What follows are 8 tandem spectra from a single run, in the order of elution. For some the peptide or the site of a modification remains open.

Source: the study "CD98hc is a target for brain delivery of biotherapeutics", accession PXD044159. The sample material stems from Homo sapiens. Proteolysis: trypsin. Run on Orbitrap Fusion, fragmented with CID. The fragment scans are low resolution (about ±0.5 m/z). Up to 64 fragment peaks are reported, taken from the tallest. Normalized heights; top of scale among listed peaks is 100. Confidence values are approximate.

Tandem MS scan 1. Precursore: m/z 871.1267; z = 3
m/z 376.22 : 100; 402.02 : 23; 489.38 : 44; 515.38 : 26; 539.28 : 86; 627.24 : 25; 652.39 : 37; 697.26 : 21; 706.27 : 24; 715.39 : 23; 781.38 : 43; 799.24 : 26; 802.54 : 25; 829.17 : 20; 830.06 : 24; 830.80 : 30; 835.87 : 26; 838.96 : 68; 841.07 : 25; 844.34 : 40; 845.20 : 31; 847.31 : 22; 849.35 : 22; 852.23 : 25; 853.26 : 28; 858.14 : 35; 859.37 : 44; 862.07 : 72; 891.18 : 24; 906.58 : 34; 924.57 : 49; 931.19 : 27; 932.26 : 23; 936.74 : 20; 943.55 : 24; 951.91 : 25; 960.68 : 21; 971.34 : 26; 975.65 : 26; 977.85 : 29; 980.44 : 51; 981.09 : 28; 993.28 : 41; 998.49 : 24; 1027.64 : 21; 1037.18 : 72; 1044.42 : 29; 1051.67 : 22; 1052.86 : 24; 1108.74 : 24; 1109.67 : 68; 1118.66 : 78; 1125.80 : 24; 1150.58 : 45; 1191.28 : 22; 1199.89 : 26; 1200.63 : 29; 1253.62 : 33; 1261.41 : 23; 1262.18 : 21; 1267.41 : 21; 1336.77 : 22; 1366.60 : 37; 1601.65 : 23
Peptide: VLVVDTPSIFESQADTQELYK[+229.1629] 0.99
Bonds covered: 11 of 20
Fragment annotation: y1 = 376.22 | y2 = 539.28 | b6 = 627.24 | y3 = 652.39 | y10(2+) = 706.27 | y4 = 781.38 | y12-NH3(2+) or y12-H2O(2+) = 835.87 | y12(2+) = 844.34 | b16(2+) = 852.23 | b9 = 924.57 | b18(2+) = 980.44 | y15(2+) = 993.28 | b19(2+) = 1037.18 | b20-H2O(2+) = 1109.67 | b20(2+) = 1118.66 | y18(2+) = 1150.58 | y19-H2O(2+) = 1191.28 | y19(2+) = 1199.89 | b11 = 1200.63 | b15 = 1601.65

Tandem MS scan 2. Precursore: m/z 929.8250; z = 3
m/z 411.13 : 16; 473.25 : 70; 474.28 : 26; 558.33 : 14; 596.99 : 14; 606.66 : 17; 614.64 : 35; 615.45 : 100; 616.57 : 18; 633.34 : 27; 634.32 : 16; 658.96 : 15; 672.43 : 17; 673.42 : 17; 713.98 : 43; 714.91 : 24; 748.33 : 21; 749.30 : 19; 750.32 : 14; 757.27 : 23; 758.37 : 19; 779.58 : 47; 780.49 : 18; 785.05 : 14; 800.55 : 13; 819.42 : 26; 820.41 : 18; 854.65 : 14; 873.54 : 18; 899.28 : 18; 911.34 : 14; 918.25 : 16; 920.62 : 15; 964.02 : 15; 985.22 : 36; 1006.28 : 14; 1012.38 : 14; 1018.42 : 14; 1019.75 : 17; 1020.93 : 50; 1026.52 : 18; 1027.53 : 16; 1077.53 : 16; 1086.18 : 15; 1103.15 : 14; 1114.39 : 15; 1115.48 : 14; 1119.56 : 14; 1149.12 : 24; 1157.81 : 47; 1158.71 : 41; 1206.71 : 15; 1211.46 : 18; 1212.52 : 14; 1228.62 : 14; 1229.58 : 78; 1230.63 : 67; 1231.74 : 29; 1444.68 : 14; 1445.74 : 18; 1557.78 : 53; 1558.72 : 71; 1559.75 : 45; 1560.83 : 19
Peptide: [+229.1629]-TLDLSNNQLSEIPAELADC[+57.0215]PK[+229.1629] as its M+1 isotope 0.85
Bonds covered: 9 of 20
Fragment annotation: y2 = 473.25 | y2 iso1 = 474.28 | y9(2+) or y3-H2O = 615.45 | y3 = 633.34 | b4 = 672.43 | b11-H2O(2+) = 713.98 | y4 = 748.33 | b12(2+) = 779.58 | y5 = 819.42 | y5 iso1 = 820.41 | b14-H2O(2+) = 854.65 | b6 = 873.54 | b18(2+) = 1077.53 | b19(2+) = 1157.81 | b9 or y20(2+) = 1228.62 | y9 = 1229.58 | y9 iso1 = 1230.63 | b11 = 1444.68 | b12 = 1557.78 | y12 = 1558.72 | y12 iso1 = 1559.75

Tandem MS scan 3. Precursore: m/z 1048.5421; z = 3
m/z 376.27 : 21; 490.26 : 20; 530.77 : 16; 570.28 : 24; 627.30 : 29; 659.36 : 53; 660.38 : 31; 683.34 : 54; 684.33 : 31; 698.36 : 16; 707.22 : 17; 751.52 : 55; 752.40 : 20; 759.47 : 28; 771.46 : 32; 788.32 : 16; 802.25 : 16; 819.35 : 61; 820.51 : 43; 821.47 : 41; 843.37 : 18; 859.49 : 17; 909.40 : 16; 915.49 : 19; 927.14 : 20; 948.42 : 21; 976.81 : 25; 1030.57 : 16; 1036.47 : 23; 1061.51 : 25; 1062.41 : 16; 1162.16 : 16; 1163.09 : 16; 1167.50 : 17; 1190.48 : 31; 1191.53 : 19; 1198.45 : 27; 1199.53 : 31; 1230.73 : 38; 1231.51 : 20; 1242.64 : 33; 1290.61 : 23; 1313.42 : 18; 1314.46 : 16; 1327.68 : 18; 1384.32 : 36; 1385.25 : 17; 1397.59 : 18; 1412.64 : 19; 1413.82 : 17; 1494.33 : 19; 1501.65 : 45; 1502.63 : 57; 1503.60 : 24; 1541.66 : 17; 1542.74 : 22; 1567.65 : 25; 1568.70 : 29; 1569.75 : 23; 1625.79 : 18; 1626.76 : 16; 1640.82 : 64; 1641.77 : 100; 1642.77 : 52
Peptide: [+229.1629]-GLLGLPEEETELDNLTEFN[+0.9840]TAHNK[+229.1629] 0.50 / [+229.1629]-GLLGLPEEETELDN[+0.9840]LTEFNTAHNK[+229.1629] 0.20 / [+229.1629]-GLLGLPEEETELDNLTEFNTAHNK[+229.1629] as its M+1 isotope 0.15
Fragment annotation (best match): y1 = 376.27 | y2 = 490.26 | b4 = 570.28 | y3 = 627.30 | b5 = 683.34 | b5 iso1 = 684.33 | y4 = 698.36 | b7 = 909.40 | y22(3+) = 915.49 | b15(2+) = 927.14 | y7 = 1061.51 | y7 iso1 = 1062.41 | b9 = 1167.50 | y8 = 1190.48 | y8 iso1 = 1191.53 | y19(2+) = 1230.73 | b22(2+) = 1327.68 | b23(2+) = 1384.32 | b11 = 1397.59 | b13 = 1625.79 | b13 iso1 = 1626.76

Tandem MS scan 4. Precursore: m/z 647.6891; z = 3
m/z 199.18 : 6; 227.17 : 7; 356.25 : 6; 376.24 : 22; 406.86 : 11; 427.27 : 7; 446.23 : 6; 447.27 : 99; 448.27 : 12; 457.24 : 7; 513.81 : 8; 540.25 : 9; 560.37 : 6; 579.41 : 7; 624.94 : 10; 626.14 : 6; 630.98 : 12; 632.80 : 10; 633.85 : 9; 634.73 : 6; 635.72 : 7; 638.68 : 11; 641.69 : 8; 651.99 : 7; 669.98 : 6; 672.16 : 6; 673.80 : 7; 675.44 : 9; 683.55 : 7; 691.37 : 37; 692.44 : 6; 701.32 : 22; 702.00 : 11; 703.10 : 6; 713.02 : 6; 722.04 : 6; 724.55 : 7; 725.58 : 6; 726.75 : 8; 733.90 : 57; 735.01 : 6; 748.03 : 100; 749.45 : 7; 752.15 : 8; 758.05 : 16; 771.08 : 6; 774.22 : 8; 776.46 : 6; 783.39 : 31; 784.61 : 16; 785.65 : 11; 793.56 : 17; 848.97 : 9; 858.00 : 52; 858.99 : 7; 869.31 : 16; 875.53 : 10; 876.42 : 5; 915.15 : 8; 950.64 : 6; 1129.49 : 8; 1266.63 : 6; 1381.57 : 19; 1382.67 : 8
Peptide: LLEALDEMLTHDIAK[+229.1629] 0.99
Bonds covered: 12 of 14
Fragment annotation: a2 = 199.18 | b2 = 227.17 | b3 = 356.25 | y1 = 376.24 | y5(2+) = 406.86 | b4 = 427.27 | y2 = 447.27 | y2 iso1 = 448.27 | y6(2+) = 457.24 | y7(2+) = 513.81 | b5 = 540.25 | y3 = 560.37 | y8(2+) = 579.41 | b11-H2O(2+) = 624.94 | precursor-H2O(3+) = 641.69 | y4 = 675.44 | b12(2+) = 691.37 | y10(2+) = 701.32 | b13(2+) = 748.03 | y11(2+) = 758.05 | b14(2+) = 783.39 | y12(2+) = 793.56 | y13-H2O(2+) = 848.97 | y13(2+) = 858.00 | b10 = 1129.49 | b11 = 1266.63 | b12 = 1381.57 | b12 iso1 = 1382.67

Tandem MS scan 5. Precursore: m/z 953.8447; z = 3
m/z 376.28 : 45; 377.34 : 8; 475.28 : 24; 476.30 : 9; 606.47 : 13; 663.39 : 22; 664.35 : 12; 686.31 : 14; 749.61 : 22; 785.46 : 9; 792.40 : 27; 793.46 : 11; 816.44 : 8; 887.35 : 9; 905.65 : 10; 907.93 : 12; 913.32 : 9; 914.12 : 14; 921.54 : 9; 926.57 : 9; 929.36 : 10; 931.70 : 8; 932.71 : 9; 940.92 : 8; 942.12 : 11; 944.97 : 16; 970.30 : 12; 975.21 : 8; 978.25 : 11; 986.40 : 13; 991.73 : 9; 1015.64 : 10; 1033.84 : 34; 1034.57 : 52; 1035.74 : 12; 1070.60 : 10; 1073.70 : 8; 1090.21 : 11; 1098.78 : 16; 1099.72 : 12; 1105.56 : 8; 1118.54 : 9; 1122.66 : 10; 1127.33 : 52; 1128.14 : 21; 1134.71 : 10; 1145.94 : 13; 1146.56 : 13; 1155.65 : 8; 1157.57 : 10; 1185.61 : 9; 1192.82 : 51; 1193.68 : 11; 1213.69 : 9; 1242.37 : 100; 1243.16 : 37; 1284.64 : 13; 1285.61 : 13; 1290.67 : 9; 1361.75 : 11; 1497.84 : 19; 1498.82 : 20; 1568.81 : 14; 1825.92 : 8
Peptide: [+229.1629]-ITLEGPTEDVNVAQEQIEGMVK[+229.1629] as its M+1 isotope 0.70 / [+229.1629]-ITLEGPTEDVN[+0.9840]VAQEQIEGMVK[+229.1629] 0.20
Fragment annotation (best match): y1 = 376.28 | y1 iso1 = 377.34 | y2 = 475.28 | y2 iso1 = 476.30 | y3 = 606.47 | y4 = 663.39 | y4 iso1 = 664.35 | b4 = 686.31 | b12(2+) = 749.61 | y5 = 792.40 | y5 iso1 = 793.46 | y6 = 905.65 | b15(2+) = 913.32 | y7-H2O = 1015.64 | b17(2+) = 1033.84 | b8 = 1070.60 | b18(2+) = 1098.78 | b19(2+) = 1127.33 | a9 = 1157.57 | b9 = 1185.61 | b20(2+) = 1192.82 | b21(2+) = 1242.37 | b10 = 1284.64 | b10 iso1 = 1285.61 | y9 = 1290.67 | y10 = 1361.75 | b12 = 1497.84 | b12 iso1 = 1498.82 | b13 = 1568.81 | b15 = 1825.92

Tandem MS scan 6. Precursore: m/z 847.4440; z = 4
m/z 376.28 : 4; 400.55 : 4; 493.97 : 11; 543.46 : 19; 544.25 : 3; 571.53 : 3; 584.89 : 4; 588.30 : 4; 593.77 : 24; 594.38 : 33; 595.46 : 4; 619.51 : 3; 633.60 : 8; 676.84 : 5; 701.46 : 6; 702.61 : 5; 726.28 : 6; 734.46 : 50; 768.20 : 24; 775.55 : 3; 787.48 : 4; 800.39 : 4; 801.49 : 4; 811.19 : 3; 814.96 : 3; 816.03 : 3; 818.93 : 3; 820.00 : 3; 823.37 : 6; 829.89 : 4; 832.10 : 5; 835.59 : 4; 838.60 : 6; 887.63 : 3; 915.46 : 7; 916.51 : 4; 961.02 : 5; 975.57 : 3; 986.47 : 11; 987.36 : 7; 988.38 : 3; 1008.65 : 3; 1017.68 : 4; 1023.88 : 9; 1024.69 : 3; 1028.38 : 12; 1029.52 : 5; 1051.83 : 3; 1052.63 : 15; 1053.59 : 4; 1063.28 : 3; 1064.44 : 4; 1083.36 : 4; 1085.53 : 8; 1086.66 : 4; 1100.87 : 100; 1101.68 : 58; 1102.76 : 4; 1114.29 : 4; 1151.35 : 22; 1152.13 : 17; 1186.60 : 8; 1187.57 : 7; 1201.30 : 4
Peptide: [+229.1629]-GWDLVDAVTPGPQPTLEQLEEGGPRPLER as its M+1 isotope 0.35 / [+229.1629]-GWDLVDAVTPGPQPTLEQ[+0.9840]LEEGGPRPLER 0.30 / [+229.1629]-GWDLVDAVTPGPQ[+0.9840]PTLEQLEEGGPRPLER 0.15
Fragment annotation (best match): b7(2+) = 493.97 | b8(2+) = 543.46 | b3 = 588.30 | b9(2+) = 593.77 | b4 = 701.46 | y20(3+) = 734.46 | b5 = 800.39 | b6 = 915.46 | b6 iso1 = 916.51 | b7 = 986.47 | b7 iso1 = 987.36 | y18(2+) = 1023.88 | b8 = 1085.53 | b8 iso1 = 1086.66 | y20(2+) = 1100.87 | y21(2+) = 1151.35 | b9 = 1186.60 | b9 iso1 = 1187.57

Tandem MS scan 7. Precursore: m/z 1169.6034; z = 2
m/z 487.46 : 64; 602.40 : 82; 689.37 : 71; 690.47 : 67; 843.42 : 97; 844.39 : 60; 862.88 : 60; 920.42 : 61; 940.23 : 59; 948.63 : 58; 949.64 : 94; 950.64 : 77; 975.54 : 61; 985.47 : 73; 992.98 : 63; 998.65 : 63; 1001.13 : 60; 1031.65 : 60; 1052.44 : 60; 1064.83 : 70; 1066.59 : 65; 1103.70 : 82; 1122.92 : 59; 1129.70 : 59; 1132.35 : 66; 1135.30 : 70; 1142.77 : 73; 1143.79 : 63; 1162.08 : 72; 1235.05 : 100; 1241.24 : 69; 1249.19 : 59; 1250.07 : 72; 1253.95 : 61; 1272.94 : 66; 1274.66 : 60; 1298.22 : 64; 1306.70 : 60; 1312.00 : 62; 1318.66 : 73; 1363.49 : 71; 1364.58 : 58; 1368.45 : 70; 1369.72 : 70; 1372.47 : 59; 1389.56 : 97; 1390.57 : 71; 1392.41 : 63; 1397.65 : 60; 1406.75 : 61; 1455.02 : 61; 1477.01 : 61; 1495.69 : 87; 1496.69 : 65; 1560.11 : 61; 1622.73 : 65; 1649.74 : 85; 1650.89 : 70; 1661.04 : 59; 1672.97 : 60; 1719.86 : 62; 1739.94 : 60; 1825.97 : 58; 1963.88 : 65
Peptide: [+229.1629]-EQLQ[+0.9840]DMGLEDLFSPEK[+229.1629] 0.25 / [+229.1629]-EQ[+0.9840]LQDMGLEDLFSPEK[+229.1629] 0.05
Fragment annotation (best match): y3 = 602.40 | y4 = 689.37 | y6 = 949.64 | b6 = 975.54 | b9 = 1274.66 | y9 = 1306.70 | y10 = 1363.49 | y10 iso1 = 1364.58 | b10 = 1389.56 | b10 iso1 = 1390.57 | b12 = 1649.74 | b12 iso1 = 1650.89

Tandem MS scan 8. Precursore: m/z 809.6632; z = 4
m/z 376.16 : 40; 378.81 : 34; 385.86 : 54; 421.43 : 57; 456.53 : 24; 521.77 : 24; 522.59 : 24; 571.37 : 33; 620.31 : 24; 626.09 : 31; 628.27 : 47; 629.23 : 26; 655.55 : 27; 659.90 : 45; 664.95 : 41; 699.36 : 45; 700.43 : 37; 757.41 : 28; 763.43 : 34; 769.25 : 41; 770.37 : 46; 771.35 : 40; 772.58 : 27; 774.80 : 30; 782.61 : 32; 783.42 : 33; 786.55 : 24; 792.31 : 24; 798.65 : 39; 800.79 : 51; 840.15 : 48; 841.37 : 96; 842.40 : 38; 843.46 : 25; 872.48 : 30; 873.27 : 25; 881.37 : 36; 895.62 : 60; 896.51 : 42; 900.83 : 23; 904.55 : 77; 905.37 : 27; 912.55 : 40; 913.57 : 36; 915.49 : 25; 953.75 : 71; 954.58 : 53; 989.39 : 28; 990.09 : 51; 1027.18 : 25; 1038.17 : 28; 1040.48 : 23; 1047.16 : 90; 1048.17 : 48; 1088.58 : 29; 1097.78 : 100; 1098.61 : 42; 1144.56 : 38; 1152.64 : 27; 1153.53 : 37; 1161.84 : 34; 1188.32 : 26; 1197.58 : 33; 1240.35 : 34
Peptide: [+229.1629]-GLIDAAAAQTDAVQDALEHLEDHQ[+0.9840]DK[+229.1629] as its M+2 isotope 0.90
Bonds covered: 13 of 25
Fragment annotation: y1 = 376.16 | y3 = 620.31 | b4 = 628.27 | b5 = 699.36 | y4 = 757.41 | b6 = 770.37 | b7 = 841.37 | b7 iso1 = 842.40 | y5 = 872.48 | y13(2+) = 904.55 | y14(2+) or b25(3+) = 953.75 | y15(2+) = 989.39 | b9 = 1040.48 | y16(2+) = 1047.16 | y17-H2O(2+) = 1088.58 | y17(2+) = 1097.78 | y18-H2O(2+) = 1152.64 | y18(2+) = 1161.84